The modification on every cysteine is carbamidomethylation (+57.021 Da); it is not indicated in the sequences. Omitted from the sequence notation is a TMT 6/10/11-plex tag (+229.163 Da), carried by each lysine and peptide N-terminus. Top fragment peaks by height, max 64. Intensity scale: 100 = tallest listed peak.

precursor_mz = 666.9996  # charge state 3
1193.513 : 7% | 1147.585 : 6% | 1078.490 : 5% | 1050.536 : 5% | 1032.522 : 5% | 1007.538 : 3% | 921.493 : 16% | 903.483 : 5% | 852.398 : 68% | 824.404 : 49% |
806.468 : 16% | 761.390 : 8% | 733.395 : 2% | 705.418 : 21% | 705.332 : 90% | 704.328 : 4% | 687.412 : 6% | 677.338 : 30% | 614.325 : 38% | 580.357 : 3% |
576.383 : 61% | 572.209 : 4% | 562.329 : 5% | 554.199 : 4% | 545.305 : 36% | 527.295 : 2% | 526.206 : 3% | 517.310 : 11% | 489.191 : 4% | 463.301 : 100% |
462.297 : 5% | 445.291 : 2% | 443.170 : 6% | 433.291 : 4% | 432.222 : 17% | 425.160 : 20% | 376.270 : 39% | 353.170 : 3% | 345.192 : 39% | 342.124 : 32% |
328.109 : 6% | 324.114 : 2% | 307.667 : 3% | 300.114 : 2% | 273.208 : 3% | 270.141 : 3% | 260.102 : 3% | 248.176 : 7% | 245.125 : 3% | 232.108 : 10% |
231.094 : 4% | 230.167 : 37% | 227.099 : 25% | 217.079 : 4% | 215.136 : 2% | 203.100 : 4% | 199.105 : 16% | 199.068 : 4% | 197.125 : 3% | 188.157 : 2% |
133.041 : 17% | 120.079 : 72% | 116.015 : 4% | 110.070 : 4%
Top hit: N(+0.98)SLCFPEDTEISK - 99%
Elemental formula: C81[13C]8H141N17[15N]2O30S
Bond coverage: 12 of 12
Protein's organism: Mus musculus
Stretches of unproven order: none
Assigned peaks:
mz,ion
120.08,imm(F)
133.04,imm(C(cam))
199.07,int. DT-H2O
199.11,int. PE-CO
203.10,int. TE-CO
217.08,int. DT
227.10,int. PE
230.17,intact tag
231.09,int. TE
245.13,int. FP
324.11,int. PED-H2O
342.12,int. PED
345.19,b1
376.27,y1
432.22,b2
443.17,int. PEDT
445.29,y2-H2O
463.30,y2
489.19,int. FPED
517.31,a3
527.30,b3-H2O
545.31,b3
572.21,int. PEDTE
576.38,y3
677.34,a4
687.41,y4-H2O
705.33,b4
705.42,y4
806.47,y5
824.40,a5
852.40,b5
903.48,y6-H2O
921.49,y6
1032.52,y7-H2O
1050.54,y7
1078.49,b7
1147.59,y8
1193.51,b8

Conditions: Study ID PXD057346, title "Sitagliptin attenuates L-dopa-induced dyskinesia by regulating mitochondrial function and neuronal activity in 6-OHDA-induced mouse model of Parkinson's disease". The sample is from Mus musculus. Experimental condition: run type: fraction series; material: striatum; mixed conditions: vehicle + L-dopa and sitagliptin + L-dopa; fraction: fraction 07. Protease used: trypsin. For these measurements the instrument was Orbitrap Exploris 240 and fragmentation was done by HCD.